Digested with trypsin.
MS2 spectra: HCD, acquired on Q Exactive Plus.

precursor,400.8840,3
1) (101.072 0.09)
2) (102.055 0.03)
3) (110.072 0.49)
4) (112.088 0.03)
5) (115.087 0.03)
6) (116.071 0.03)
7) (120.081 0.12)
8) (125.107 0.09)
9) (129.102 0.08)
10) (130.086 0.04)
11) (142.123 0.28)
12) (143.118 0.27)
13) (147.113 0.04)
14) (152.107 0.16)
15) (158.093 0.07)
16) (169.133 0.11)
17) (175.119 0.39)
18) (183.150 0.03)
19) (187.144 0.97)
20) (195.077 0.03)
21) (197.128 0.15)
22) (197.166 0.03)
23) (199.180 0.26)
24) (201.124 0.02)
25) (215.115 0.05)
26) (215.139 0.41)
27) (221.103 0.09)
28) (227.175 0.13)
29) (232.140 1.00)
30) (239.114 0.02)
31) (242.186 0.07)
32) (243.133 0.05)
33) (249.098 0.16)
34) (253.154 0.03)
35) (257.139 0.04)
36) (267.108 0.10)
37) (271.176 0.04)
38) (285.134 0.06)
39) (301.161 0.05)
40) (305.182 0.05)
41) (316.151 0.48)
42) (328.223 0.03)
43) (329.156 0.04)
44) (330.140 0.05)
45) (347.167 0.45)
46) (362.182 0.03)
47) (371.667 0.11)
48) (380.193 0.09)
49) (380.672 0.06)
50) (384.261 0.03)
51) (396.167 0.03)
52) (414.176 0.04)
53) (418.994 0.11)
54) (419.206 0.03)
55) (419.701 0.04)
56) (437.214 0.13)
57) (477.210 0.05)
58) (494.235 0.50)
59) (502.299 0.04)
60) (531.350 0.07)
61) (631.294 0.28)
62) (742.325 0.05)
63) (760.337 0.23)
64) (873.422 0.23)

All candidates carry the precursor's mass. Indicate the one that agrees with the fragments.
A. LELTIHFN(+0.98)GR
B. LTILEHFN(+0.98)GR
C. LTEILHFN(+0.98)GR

B; LTILEHFN(+0.98)GR. Series b and y, matched ions: 7 for A, 12 for B and 7 for C.

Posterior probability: 0.99
Fragment assignments: y2 (232.14); a2 (187.14); y4 (494.24); imm. H (110.07); y5²⁺ (316.15); y3 (347.17); b2 (215.14); y1 (175.12); y5 (631.29); internal IL-CO (199.18); y7 (873.42); y6 (760.34); internal EH-H2O (249.10); b2-H2O (197.13); y7²⁺ (437.21); internal IL (227.18); imm. F (120.08); y6-H2O²⁺ (371.67); internal EH (267.11); internal LEH (380.19); y1-NH3 (158.09); internal HF (285.13); y6²⁺ (380.67); internal LE (243.13); y3-NH3 (330.14); y4-NH3 (477.21); y2-NH3 (215.12); y6-H2O (742.33); internal HF-CO (257.14); y3-H2O (329.16); internal EHF (414.18); imm. E (102.06); imm. R-NH3 (112.09); b3 (328.22); internal LEH-H2O (362.18); internal EHF-H2O (396.17); internal EH-CO (239.11)